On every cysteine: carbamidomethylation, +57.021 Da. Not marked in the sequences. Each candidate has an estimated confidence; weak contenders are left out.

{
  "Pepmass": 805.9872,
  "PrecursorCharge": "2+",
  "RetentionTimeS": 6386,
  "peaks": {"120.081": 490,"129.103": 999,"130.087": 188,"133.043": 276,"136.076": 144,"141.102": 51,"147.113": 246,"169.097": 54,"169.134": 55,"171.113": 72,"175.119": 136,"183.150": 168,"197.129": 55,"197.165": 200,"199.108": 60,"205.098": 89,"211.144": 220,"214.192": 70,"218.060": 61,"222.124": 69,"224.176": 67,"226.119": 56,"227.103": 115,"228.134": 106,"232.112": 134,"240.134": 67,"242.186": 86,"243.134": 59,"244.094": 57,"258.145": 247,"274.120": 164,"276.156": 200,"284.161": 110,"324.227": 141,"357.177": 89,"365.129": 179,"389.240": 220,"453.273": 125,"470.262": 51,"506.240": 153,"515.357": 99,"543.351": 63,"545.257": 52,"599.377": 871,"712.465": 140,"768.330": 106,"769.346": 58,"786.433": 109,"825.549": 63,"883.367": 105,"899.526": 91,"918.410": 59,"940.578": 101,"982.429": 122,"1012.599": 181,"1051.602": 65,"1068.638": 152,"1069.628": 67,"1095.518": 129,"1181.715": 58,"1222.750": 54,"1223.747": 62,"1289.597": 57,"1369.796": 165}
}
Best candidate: KISTIQDILPLLEK, 99%
Mods: none; Chemical formula: C74H131N17O22; Theoretical neutral mass: 1609.9655 Da; Mass error: -3.5 ppm; Share of listed intensity explained: 55%; Bonds covered: 10 of 13; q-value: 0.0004; Precursor neutral mass: 1609.960 Da; Residues the ladder does not order: K1-I2, S3-T4, P10-L11
Peaks accounted for: 147.113 y1 | 276.156 y2 | 389.240 y3 | 599.377 y5 | 712.465 y6 | 825.549 y7 | 940.578 y8 | 1068.638 y9 | 1181.715 y10 | 1369.796 y12 | 242.186 b2 | 543.351 b5 | 786.433 b7 | 899.526 b8 | 1012.599 b9 | 1222.750 b11 | 129.103 y1-18 | 130.087 y1-17 | 258.145 y2-18 | 1051.602 y9-17 | 224.176 b2-18 | 214.192 a2 | 515.357 a5 | 324.227 int ILP | 357.177 int IQD | 453.273 int PLLE | 470.262 int IQDI | 1223.747 b11 isotope

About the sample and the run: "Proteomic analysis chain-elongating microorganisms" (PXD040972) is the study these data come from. Experimental condition: organism: Clostridium kluyveri-dominated enrichment culture; material: cell pellet; medium: mineral medium. Protein cleavage by trypsin. Note that the data were acquired on Q Exactive with HCD fragmentation.